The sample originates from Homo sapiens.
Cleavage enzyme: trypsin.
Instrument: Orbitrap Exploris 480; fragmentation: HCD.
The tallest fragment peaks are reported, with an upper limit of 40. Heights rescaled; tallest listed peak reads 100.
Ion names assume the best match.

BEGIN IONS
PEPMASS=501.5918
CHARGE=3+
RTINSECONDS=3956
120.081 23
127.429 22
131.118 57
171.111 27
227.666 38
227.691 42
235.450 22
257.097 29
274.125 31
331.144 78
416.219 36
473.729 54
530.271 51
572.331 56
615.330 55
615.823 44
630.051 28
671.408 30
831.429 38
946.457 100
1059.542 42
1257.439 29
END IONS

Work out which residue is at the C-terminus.
Arginine, symbol R.

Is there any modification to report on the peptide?
Yes, namely carbamidomethylation on C2 and carbamidomethylation on C7.

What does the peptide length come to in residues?
Number of residues: 12.

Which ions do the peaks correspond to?
120.081 -> Imm-F, 171.111 -> int GL, 274.125 -> b2, 331.144 -> b3, 416.219 -> y6^2, 473.729 -> y7^2, 530.271 -> y8^2, 572.331 -> y4, 615.330 -> y10^2, 831.429 -> y6, 946.457 -> y7, 1059.542 -> y8

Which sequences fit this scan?
1. LC[+57.0215]GLIDC[+57.0215]VHFLR (prob. 99%)

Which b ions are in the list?
b2 and b3.

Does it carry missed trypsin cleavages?
Zero missed sites.

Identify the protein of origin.
Leucine-rich repeat serine/threonine-protein kinase 2 (LRRK2, Q5S007), residues 2383 to 2394.